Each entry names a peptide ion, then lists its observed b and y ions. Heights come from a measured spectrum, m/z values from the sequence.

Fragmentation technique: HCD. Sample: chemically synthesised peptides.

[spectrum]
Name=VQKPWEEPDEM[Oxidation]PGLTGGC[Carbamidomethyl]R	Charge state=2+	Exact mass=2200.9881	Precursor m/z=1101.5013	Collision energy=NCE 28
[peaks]
1846.7734	865 "y16"
1749.7207	119 "y15"
1563.6414	180 "y14"
1434.5988	370 "y13"
1385.6042	107 "b11"
1305.5562	979 "y12"
1238.5688	58 "b10"
1109.5262	168 "b9"
1093.4764	324 "y10"
987.9379	782 "y17^2+"
964.4339	159 "y9"
923.8904	947 "y16^2+"
897.4465	381 "b7"
875.3640	44 "y15^2+"
817.3985	650 "y8"
768.4039	209 "b6"
663.3243	45 "y6"
639.3613	74 "b5"
550.2402	159 "y5"
453.2820	61 "b4"
449.1925	185 "y4"
392.1711	62 "y3"
356.2292	156 "b3"
335.1496	53 "y2"
228.1343	999 "b2"
175.1190	79 "y1"

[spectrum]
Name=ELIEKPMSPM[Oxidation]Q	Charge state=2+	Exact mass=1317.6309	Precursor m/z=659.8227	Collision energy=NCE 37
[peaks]
1076.5115	124 "y9"
963.4274	115 "y8"
834.3848	179 "y7"
706.2899	269 "y6"
485.2606	61 "b4"
478.1966	240 "y4"
391.1646	895 "y3"
356.2180	136 "b3"
294.1118	343 "y2"
243.1339	999 "b2"
147.0764	885 "y1"

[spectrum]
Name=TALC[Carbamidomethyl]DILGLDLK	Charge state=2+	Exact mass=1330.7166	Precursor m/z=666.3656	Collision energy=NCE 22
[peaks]
1185.6184	33 "b11"
1159.6392	226 "y10"
1072.5343	58 "b10"
1046.5551	436 "y9"
957.5074	97 "b9"
886.5244	329 "y8"
787.4019	156 "b7"
771.4974	60 "y7"
674.3178	136 "b6"
658.4134	221 "y6"
615.8417	58 "y11^2+"
580.3232	999 "y10^2+"
561.2337	67 "b5"
545.3293	340 "y5"
523.7812	57 "y9^2+"
488.3079	36 "y4"
446.2068	135 "b4"
375.2238	247 "y3"
286.1761	252 "b3"
260.1969	115 "y2"
173.0921	325 "b2"
147.1128	69 "y1"

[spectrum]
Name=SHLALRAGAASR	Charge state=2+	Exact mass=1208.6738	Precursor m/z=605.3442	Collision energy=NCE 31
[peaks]
1035.5695	244 "b11"
948.5374	65 "b10"
877.5002	28 "b9"
872.5061	33 "y9"
749.4417	38 "b7"
688.3849	59 "y7"
678.4045	88 "b6"
561.8282	56 "y11^2+"
532.2838	245 "y6"
522.3035	80 "b5"
518.2883	28 "b11^2+"
493.2987	100 "y10^2+"
474.7723	85 "b10^2+"
461.2467	92 "y5"
439.2538	25 "b9^2+"
436.7567	30 "y9^2+"
409.2194	204 "b4"
404.2252	28 "y4"
338.1823	453 "b3"
262.1510	38 "y2"
225.0982	999 "b2"
175.1190	501 "y1"

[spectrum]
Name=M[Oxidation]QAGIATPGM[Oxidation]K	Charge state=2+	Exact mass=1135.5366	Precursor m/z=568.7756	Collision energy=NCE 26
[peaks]
989.5084	66 "y10"
861.4499	969 "y9"
790.4128	959 "y8"
733.3913	150 "y7"
689.3287	163 "b7"
620.3073	763 "y6"
588.2810	122 "b6"
549.2701	341 "y5"
517.2439	256 "b5"
495.2579	13 "y10^2+"
448.2224	911 "y4"
404.1598	163 "b4"
351.1697	64 "y3"
347.1384	638 "b3"
294.1482	18 "y2"
276.1013	999 "b2"
147.1128	43 "y1"

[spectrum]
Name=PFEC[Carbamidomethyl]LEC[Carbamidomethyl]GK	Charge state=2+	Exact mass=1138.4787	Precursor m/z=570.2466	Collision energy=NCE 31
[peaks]
1042.4332	756 "y8"
895.3648	999 "y7"
766.3222	568 "y6"
647.2858	141 "b5"
606.2916	335 "y5"
493.2075	286 "y4"
374.1711	298 "b3"
364.1649	597 "y3"
245.1284	520 "b2"
204.1343	328 "y2"
147.1128	600 "y1"

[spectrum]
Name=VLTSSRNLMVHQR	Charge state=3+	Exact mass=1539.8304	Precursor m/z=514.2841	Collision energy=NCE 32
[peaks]
897.4724	12 "y7"
871.4996	11 "b8"
721.3882	344 "y12^2+"
670.3453	61 "y5"
664.8463	999 "y11^2+"
614.3224	142 "y10^2+"
570.8064	10 "y9^2+"
539.3049	49 "y4"
440.2365	47 "y3"
303.1775	14 "y2"
213.1598	59 "b2"
175.1190	70 "y1"

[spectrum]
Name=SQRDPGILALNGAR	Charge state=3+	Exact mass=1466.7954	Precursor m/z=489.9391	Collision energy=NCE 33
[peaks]
938.5054	110 "b9"
884.5312	10 "y9"
867.4683	89 "b8"
827.5098	18 "y8"
754.3842	867 "b7"
714.4257	450 "y7"
641.3002	646 "b6"
626.8597	26 "y12^2+"
601.3416	999 "y6"
583.3198	11 "b11^2+"
530.3045	701 "y5"
487.2259	137 "b4"
469.7563	34 "b9^2+"
434.2378	79 "b8^2+"
417.2205	492 "y4"
377.6957	97 "b7^2+"
372.1990	27 "b3"
357.7165	17 "y7^2+"
321.1537	76 "b6^2+"
303.1775	143 "y3"
301.1745	9 "y6^2+"
292.6430	5 "b5^2+"
265.6559	22 "y5^2+"
246.1561	15 "y2"
244.1166	10 "b4^2+"
216.0979	20 "b2"
209.1139	6 "y4^2+"
175.1190	149 "y1"

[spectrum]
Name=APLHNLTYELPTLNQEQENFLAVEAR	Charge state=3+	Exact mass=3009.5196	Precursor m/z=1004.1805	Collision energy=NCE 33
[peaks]
1547.7449	261 "y13"
1433.7019	222 "y12"
1350.7052	132 "b12"
1305.6433	546 "y11"
1176.6007	521 "y10"
1152.6047	999 "b10"
1048.5422	521 "y9"
1039.5208	656 "b9"
929.9683	130 "y16^2+"
919.4996	432 "y8"
910.4781	236 "b8"
805.4567	251 "y7"
747.4148	142 "b7"
658.3882	445 "y6"
646.3671	245 "b6"
625.3324	88 "b11^2+"
545.3042	751 "y5"
533.2831	129 "b5"
520.2640	115 "b9^2+"
474.2671	440 "y4"
419.2401	110 "b4"
375.1987	676 "y3"
282.1812	69 "b3"
246.1561	512 "y2"
175.1190	436 "y1"
169.0972	78 "b2"